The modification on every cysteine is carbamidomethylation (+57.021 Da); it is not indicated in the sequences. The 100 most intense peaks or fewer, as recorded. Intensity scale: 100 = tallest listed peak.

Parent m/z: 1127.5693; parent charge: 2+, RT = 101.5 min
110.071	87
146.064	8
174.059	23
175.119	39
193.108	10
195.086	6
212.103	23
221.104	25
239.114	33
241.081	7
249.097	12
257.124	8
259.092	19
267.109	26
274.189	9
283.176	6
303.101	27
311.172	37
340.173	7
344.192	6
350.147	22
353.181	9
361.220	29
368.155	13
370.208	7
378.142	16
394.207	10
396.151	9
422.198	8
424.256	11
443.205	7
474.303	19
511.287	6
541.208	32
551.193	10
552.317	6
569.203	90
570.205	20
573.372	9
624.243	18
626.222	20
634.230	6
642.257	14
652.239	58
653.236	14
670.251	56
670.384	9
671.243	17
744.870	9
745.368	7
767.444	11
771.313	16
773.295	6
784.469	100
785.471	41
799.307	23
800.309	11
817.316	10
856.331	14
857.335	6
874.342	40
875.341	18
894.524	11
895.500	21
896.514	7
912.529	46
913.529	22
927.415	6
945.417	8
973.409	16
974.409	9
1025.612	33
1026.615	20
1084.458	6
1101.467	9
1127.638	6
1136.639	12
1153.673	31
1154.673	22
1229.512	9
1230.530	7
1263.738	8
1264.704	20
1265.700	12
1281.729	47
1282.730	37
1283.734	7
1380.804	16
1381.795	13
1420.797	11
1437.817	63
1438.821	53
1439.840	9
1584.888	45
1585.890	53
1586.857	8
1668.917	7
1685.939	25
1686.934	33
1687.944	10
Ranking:
1. (+42.01)-MEEHTFGVQQIQPNVISVR (very high)
Modified residues: acetylation on the N-terminus
Monoisotopic mass: 2253.1212 Da
Precursor error: +1.3 ppm
Measured neutral mass: 2253.124 Da
Residues whose order the peaks leave open: E3-H4, P13-N14
Ions assigned:
175.119,y1
274.189,y2
361.220,y3
474.303,y4
573.372,y5
784.469,y7
912.529,y8
1025.612,y9
1153.673,y10
1281.729,y11
1380.804,y12
1437.817,y13
1584.888,y14
1685.939,y15
174.059,b1
303.101,b2
569.203,b4
670.251,b5
817.316,b6
874.342,b7
973.409,b8
1101.467,b9
344.192,y3-NH3
670.384,y6-NH3
767.444,y7-NH3
894.524,y8-H2O
895.500,y8-NH3
1136.639,y10-NH3
1264.704,y11-NH3
1420.797,y13-NH3
1668.917,y15-NH3
551.193,b4-H2O
652.239,b5-H2O
799.307,b6-H2O
856.331,b7-H2O
146.064,a1
541.208,a4
642.257,a5
945.417,a8
212.103,internal PN
221.104,internal HT-H2O
239.114,internal HT
241.081,internal EE-H2O
249.097,internal EH-H2O
257.124,internal QQ
259.092,internal EE
267.109,internal EH
311.172,internal PNV
350.147,internal EHT-H2O
368.155,internal EHT
370.208,internal QQI
378.142,internal EEH-H2O
396.151,internal EEH
424.256,internal PNVI
443.205,internal HTFG
511.287,internal PNVIS
110.071,immonium H
570.205,b4 M+1
785.471,y7 M+1
800.309,b6-H2O M+1
857.335,b7-H2O M+1
875.341,b7 M+1
913.529,y8 M+1
974.409,b8 M+1
1026.615,y9 M+1
1154.673,y10 M+1
1265.700,y11-NH3 M+1
1282.730,y11 M+1
1283.734,y11 M+2
1438.821,y13 M+1
1585.890,y14 M+1
1686.934,y15 M+1
1687.944,y15 M+2

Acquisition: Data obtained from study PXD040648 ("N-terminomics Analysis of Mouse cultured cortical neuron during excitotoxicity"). Sample source (organism): Mus musculus. Experimental condition: strain: C57BL/6; material: primary cortical neurons (embryonic, 7 days in vitro); medium: neurobasal medium with B27; extract: N-terminal peptide enrichment (TAILS); fraction: fraction 1. Proteins were subjected to digestion with trypsin. Spectra from LTQ Orbitrap, fragmentation method HCD.